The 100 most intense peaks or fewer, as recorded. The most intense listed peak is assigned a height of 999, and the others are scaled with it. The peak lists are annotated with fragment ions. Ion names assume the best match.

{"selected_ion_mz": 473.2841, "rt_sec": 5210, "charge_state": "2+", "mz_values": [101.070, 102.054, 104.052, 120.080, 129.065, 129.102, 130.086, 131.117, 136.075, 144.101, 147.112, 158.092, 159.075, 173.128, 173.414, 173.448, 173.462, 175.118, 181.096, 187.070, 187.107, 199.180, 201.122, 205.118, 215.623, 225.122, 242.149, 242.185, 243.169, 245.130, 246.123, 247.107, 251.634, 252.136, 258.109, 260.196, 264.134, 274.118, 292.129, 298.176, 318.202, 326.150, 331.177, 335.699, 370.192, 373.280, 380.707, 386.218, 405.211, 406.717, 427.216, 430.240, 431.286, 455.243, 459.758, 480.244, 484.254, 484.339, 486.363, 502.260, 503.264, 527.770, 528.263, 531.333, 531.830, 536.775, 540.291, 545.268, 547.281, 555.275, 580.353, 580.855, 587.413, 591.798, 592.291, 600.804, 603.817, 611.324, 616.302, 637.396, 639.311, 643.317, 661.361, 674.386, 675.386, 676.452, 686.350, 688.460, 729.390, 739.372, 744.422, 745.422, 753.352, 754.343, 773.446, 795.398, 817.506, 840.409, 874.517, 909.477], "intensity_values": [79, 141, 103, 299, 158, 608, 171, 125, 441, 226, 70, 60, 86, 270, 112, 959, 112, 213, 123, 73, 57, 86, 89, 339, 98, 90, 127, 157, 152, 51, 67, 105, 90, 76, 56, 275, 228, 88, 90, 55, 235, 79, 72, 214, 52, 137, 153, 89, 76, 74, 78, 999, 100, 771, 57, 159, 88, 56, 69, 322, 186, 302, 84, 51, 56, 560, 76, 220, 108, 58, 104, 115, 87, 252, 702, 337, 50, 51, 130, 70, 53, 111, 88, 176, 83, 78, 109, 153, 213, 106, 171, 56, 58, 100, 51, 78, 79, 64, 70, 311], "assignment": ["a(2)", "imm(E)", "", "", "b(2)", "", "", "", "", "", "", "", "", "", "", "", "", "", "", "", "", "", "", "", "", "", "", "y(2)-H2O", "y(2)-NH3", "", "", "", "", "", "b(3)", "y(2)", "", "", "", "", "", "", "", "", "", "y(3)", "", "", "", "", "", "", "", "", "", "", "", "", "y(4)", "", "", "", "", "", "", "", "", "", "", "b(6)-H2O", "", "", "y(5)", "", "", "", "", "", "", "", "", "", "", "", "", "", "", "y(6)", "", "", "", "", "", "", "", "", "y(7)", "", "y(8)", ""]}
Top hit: AGETTIIKL (90%)
Theoretical neutral mass: 944.5542 Da | Mass error: -0.6 ppm | Matched intensity: 10% | Bonds covered: 7 of 8 | Organism: Enterocloster citroniae | Observed mass: 944.554 Da | Residues whose order the peaks leave open: K8-L9

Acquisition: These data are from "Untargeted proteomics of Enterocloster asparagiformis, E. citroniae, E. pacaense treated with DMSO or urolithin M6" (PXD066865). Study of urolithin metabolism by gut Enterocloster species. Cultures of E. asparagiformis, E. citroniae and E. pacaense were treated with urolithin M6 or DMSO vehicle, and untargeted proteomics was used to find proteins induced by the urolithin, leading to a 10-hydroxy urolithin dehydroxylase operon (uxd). Sample conditions: material: cell lysate; treatment: vehicle (DMSO); time: 4 h. Digestion was done with trypsin. Mass spectrometer: Orbitrap Fusion.